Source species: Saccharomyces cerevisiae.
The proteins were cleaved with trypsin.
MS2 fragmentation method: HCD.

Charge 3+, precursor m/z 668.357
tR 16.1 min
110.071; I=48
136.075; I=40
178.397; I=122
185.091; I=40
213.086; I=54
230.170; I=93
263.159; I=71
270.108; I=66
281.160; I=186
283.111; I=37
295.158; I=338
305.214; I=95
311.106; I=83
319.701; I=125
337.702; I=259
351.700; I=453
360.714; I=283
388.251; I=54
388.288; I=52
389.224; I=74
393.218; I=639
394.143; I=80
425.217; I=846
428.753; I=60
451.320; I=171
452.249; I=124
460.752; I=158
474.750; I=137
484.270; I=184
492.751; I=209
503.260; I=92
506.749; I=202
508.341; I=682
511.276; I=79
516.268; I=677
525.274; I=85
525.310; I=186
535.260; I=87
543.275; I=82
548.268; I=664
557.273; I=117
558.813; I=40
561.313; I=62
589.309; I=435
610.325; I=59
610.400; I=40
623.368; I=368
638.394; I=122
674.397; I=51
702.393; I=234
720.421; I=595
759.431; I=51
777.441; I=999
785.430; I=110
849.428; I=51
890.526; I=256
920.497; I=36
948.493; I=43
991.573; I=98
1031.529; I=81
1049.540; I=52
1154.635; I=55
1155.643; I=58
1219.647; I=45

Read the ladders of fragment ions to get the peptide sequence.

Precursor (3+) at m/z 668.357: neutral mass 2002.049 Da.

Start at 19.018 (water plus a proton) and follow the y series from the C-terminus:
y1 451.320: +432.302 = K(+304.21)
y2 508.341: +57.021 = G
y3 623.368: +115.027 = D
y4 720.421: +97.053 = P
y5 777.441: +57.020 = G
y6 890.526: +113.085 = L/I
y7 991.573: +101.047 = T
y8 1154.635: +163.062 = Y
Delta (MH+ - last y): 848.42 = an unresolved gap

b ions: N-terminus first, starting mass one proton (1.007):
b1 452.249: +451.242 = M(+15.99) with the terminal +304.21
b2 589.309: +137.060 = H
b3 702.393: +113.084 = L/I
b4 849.428: +147.035 = M(+15.99)

matched_peptide = (+304.21)-M(+15.99)HLM(+15.99)YTLGPDGK(+304.21); calculated_mass = 2002.051 Da. The steps do not tell L from I, so the letters chosen there are not shown by the ladders.

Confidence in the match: high
What each peak is: 777.441 [y5]; 425.217 [b4^2]; 508.341 [y2]; 548.268 [b6-18^2]; 720.421 [y4]; 351.700 [b3^2]; 589.309 [b2]; 623.368 [y3]; 295.158 [b2^2]; 360.714 [y4^2]; 890.526 [y6]; 702.393 [b3]; 506.749 [b5^2]; 525.310 [b2-64]; 451.320 [y1]; 452.249 [b1]; 638.394 [b3-64]; 557.273 [b6^2]; 785.430 [b4-64]; 991.573 [y7]; 305.214 [intact tag]; 311.106 [internal M(+15.99)Y]; 389.224 [y5^2]; 270.108 [internal GPD]; 561.313 [a2]; 1155.643 [y8 13C]; 1154.635 [y8]; 213.086 [internal PD]; 1049.540 [b6-64]; 849.428 [b4]; 674.397 [a3]; 759.431 [y5-18]; 110.071 [H immonium]; 1219.647 [b8-64]; 948.493 [b5-64]; 185.091 [internal PD-28]; 136.075 [Y immonium]; 283.111 [internal M(+15.99)Y-28]